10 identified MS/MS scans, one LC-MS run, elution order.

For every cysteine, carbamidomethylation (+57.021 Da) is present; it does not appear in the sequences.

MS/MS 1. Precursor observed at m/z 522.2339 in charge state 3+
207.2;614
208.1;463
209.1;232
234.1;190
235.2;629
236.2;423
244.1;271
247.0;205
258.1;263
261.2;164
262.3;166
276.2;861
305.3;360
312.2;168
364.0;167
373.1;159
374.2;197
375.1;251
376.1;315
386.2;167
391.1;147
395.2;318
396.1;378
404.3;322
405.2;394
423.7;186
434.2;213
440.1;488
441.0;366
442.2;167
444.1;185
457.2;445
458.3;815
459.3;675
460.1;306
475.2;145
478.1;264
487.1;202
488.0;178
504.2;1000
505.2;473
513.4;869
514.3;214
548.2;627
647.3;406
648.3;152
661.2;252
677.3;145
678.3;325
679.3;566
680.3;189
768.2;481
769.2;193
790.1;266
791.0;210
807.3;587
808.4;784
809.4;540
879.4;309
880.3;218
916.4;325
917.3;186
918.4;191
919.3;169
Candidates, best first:
1. SSYHADEQVNEASK [99%]
Identified fragments: y2 = 234.1, y3 = 305.3, b7++ = 396.1, y4 = 434.2, b4 = 475.2, y5 = 548.2, y6 = 647.3, y6 iso1 = 648.3, b6 = 661.2, b7 = 790.1, b8 = 918.4

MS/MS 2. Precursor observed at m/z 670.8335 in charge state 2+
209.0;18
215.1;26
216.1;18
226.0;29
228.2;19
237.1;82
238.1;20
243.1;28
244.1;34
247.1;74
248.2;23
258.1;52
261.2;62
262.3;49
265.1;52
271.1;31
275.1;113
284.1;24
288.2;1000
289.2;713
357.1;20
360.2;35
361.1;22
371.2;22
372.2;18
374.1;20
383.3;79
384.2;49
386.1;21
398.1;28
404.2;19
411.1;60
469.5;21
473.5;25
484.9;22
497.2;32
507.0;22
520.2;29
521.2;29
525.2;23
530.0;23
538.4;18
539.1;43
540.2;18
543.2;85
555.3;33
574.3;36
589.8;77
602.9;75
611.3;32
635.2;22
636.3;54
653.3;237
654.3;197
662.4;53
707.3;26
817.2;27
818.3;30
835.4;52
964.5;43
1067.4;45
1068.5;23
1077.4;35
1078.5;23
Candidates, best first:
1. YTLEQADHHVK [90%]
Identified fragments: y2-H2O = 228.2, a2 = 237.1, b2-H2O = 247.1, b2 = 265.1, b3-H2O = 360.2, y3 = 383.3, y4 = 520.2

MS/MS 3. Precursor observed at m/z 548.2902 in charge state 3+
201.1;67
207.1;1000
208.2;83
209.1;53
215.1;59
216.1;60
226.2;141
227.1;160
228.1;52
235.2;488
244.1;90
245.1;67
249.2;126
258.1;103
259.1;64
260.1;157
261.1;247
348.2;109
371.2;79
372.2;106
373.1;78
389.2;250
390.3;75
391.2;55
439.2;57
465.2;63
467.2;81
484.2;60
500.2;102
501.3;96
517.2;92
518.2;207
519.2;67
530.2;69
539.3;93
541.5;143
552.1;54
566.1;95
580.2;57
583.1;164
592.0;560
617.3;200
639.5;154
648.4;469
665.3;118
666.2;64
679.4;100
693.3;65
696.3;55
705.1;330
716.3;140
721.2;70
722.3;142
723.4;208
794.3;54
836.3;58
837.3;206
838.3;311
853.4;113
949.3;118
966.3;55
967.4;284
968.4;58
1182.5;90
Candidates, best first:
1. AYIITNNHVVEGANK [99%]
Identified fragments: a2 = 207.1, b2 = 235.2, y2-NH3 = 244.1, y2 = 261.1, b3 = 348.2, y4-H2O = 371.2, y4-NH3 = 372.2, y4 = 389.2, y4 iso1 = 390.3, y9++ = 484.2, y5-H2O = 500.2, y5 = 518.2, y5 iso1 = 519.2, y10++ = 541.5, y11++ = 592.0, y6 = 617.3, y12-H2O++ = 639.5, y12++ = 648.4, y13++ = 705.1, y7 = 716.3, y8 = 853.4, y9 = 967.4, y9 iso1 = 968.4, y11 = 1182.5

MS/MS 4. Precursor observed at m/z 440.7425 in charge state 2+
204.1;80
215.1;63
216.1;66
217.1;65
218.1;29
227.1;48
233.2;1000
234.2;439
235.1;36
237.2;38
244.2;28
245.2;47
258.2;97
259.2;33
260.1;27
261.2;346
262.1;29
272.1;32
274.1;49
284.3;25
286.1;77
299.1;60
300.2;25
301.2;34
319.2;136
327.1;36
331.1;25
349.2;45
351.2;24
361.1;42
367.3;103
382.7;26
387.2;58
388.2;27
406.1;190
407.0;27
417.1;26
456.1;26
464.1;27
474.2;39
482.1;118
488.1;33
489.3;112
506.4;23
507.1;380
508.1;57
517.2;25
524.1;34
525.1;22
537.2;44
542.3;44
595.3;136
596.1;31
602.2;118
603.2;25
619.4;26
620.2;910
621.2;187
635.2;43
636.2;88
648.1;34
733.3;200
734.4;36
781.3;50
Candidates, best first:
1. FLLTGDSK [99%]
Identified fragments: a2 = 233.2, b2 = 261.2, y3-H2O = 331.1, y3 = 349.2, y7++ = 367.3, y4 = 406.1, y4 iso1 = 407.0, y5 = 507.1, y5 iso1 = 508.1, y6-H2O = 602.2, y6 = 620.2, y6 iso1 = 621.2, y7 = 733.3

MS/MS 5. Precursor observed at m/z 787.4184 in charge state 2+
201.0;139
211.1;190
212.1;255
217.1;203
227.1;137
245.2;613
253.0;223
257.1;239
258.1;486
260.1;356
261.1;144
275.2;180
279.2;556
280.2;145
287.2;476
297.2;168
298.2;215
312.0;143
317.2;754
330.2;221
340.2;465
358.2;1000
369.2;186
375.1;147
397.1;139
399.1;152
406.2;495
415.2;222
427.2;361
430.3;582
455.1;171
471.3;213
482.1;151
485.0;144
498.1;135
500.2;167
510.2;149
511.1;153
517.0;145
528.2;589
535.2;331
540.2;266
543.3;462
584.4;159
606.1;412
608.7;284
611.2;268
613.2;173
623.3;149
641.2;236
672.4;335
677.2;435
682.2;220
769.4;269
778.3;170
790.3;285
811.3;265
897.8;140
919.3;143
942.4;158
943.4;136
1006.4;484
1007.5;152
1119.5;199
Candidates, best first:
1. ATGKPLSELAAEMQK [99%]
Identified fragments: b3-H2O = 212.1, y2-H2O = 257.1, y2-NH3 = 258.1, y2 = 275.2, a4 = 330.2, b4-H2O = 340.2, b4 = 358.2, y3 = 406.2, a5 = 427.2, b5 = 455.1, y4 = 535.2, a6 = 540.2, y5 = 606.1, y11++ = 608.7, y6 = 677.2, p-H2O++ = 778.3, y7 = 790.3, y8 = 919.3, y9 = 1006.4, y9 iso1 = 1007.5, y10 = 1119.5

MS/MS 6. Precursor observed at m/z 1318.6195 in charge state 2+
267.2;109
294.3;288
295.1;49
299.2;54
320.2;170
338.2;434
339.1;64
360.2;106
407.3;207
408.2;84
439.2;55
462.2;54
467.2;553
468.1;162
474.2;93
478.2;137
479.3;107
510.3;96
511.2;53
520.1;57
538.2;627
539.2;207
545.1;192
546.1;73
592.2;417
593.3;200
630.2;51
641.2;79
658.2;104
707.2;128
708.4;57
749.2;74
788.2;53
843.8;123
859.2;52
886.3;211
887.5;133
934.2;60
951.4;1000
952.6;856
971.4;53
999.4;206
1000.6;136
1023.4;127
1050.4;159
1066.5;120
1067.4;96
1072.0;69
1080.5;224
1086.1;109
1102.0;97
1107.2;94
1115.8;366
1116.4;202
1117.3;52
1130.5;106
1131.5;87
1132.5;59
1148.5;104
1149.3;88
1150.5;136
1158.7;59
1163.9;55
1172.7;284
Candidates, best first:
1. SLHEAPNHIMNYYDPFDNALFK [99%]
Identified fragments: b3-H2O = 320.2, b3 = 338.2, y3 = 407.3, a4 = 439.2, b4 = 467.2, b4 iso1 = 468.1, y4 = 478.2, a5 = 510.3, b5-H2O = 520.1, b5 = 538.2, b5 iso1 = 539.2, y5 = 592.2, y5 iso1 = 593.3, y6 = 707.2, y6 iso1 = 708.4, b7 = 749.2, b8 = 886.3, b8 iso1 = 887.5, y8 = 951.4, a9 = 971.4, b9 = 999.4, b9 iso1 = 1000.6, y9 = 1066.5, y9 iso1 = 1067.4, b10 = 1130.5, b10 iso1 = 1131.5

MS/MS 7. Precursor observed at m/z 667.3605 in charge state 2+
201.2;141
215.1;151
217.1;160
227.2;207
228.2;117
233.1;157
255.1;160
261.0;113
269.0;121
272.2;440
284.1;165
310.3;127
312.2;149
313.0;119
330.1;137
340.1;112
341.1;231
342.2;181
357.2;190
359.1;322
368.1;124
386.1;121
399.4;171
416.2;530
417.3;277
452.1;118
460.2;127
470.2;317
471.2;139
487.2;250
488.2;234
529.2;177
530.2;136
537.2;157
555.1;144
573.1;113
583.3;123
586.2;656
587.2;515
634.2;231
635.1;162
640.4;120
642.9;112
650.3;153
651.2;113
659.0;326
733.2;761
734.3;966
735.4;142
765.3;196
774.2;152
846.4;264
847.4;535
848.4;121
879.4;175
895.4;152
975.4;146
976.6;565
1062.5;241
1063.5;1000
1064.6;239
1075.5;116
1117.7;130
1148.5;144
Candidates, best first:
1. TGLSEIFGLGPSR [99%]
Identified fragments: b3 = 272.2, b4-H2O or y3-H2O = 341.1, y3 or b4 = 359.1, y4 = 416.2, a5 = 460.2, b5-H2O = 470.2, b5 = 488.2, y5 = 529.2, b6-H2O = 583.3, y6 = 586.2, y7 = 733.2, y8 = 846.4, y9 or b10 = 975.4, y10 = 1062.5

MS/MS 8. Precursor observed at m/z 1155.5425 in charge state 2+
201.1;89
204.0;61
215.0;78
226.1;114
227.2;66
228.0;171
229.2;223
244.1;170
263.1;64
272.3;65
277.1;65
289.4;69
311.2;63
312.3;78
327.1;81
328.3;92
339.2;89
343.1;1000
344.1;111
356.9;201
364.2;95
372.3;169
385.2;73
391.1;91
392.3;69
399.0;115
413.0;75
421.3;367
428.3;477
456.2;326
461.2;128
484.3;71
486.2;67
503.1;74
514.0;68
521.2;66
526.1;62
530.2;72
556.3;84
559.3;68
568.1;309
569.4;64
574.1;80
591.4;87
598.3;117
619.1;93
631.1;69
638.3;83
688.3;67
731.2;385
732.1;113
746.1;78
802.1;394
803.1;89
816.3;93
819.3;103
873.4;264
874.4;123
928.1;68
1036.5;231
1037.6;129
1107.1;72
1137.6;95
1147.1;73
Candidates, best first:
1. VENIYGPTEASIYAAYFGCGK [99%]
Identified fragments: a2 = 201.1, y2 = 204.0, b2 = 229.2, b3 = 343.1, y3 = 364.2, y4 = 421.3, a4 = 428.3, b4 = 456.2, y5 = 568.1, a5 = 591.4, b5 or y11++ = 619.1, y6 = 731.2, y6 iso1 = 732.1, y7 = 802.1, y7 iso1 = 803.1, y8 = 873.4, y17++ = 928.1, y9 = 1036.5, y9 iso1 = 1037.6

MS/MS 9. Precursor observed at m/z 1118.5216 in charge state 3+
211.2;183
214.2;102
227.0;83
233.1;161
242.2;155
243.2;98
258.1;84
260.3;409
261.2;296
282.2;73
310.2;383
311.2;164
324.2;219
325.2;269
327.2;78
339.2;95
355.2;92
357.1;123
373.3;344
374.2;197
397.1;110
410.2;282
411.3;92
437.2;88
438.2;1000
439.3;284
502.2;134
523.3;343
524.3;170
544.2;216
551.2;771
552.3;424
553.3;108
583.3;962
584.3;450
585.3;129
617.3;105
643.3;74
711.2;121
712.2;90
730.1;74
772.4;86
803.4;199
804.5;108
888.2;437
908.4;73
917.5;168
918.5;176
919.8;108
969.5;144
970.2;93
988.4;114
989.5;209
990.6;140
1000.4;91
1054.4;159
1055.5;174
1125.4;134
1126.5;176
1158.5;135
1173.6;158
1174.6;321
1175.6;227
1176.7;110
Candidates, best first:
1. LLSDWEGDWQSVYPYLQDGTLDEVFSYK [90%]
Identified fragments: b2 = 227.0, y2 = 310.2, y3 = 397.1, y4 = 544.2, y9++ = 551.2, y5 = 643.3, y6 = 772.4, y15++ = 888.2, y16++ = 969.5, y8 = 1000.4, y19++ = 1126.5, y10 = 1158.5

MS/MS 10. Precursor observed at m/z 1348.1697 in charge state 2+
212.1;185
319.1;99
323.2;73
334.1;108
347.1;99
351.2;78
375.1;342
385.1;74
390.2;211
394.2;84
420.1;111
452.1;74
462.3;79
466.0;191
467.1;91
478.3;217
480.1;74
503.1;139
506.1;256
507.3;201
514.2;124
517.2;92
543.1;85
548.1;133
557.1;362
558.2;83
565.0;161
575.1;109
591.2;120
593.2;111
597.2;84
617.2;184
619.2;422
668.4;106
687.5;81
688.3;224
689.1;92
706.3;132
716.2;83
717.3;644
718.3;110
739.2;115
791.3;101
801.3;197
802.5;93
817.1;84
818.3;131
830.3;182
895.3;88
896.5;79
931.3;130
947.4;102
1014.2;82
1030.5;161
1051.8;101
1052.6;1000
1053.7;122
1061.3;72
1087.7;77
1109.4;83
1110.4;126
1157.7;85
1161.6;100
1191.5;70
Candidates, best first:
1. YIGMGAPGPVDMAAGVVYETVNLGWK [90%]
Identified fragments: b3 = 334.1, y3 = 390.2, y4 = 503.1, b6-H2O = 575.1, b6 = 593.2, y5 = 617.2, y6 = 716.2, a11 = 1030.5, y21++ = 1087.7, y9 = 1109.4, a12 = 1161.6, y10-NH3 = 1191.5

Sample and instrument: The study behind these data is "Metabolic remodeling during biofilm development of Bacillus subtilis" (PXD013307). Organism: Bacillus subtilis subsp. subtilis NCIB 3610 = ATCC 6051 = DSM 10. Experimental condition: strain: NCIB 3610; material: pellicle biofilm cells; time: 32 h. Digestion: trypsin. Peptides were fragmented with HCD. The fragment scans are low resolution (about ±0.5 m/z).